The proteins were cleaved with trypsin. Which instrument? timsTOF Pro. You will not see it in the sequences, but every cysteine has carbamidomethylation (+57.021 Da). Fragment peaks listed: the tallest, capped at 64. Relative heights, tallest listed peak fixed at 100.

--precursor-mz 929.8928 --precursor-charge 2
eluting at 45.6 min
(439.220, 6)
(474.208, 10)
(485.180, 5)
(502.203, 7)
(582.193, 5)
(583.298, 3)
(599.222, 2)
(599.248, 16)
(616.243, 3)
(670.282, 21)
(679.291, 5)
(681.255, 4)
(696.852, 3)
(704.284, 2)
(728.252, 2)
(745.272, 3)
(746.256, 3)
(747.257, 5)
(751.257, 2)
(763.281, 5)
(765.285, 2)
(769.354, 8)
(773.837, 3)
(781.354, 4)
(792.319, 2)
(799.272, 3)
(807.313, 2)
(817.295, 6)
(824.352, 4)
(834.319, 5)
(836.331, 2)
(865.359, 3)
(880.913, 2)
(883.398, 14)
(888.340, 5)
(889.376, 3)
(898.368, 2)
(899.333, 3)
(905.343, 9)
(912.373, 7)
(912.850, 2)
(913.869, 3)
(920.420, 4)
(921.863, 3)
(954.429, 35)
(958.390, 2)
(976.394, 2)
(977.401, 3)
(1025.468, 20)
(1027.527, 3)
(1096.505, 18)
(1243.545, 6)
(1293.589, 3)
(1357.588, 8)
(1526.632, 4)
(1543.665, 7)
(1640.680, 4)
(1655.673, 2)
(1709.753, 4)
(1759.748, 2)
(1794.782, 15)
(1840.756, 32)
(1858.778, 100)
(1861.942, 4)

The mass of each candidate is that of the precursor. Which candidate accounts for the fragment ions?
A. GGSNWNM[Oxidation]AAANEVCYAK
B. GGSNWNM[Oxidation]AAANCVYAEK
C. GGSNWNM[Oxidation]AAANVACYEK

C (GGSNWNM[Oxidation]AAANVACYEK).

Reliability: very strong, 99%
Fragment annotation: 439.22 = y3; 474.21 = a5; 485.18 = b5-NH3; 502.20 = b5; 599.22 = b6-NH3; 599.25 = y4; 616.24 = b6; 670.28 = y5; 679.29 = y12²⁺; 745.27 = b7-H2O; 746.26 = b7-NH3; 763.28 = b7; 769.35 = y6; 817.30 = b8-NH3; 834.32 = b8; 883.40 = y7; 888.34 = b9-NH3; 954.43 = y8; 958.39 = b10-H2O; 976.39 = b10; 1025.47 = y9; 1096.51 = y10; 1243.55 = y11; 1293.59 = y12-CH4SO; 1357.59 = y12; 1526.63 = y13-NH3; 1543.67 = y13; 1640.68 = y14-NH3; 1858.78 = precursor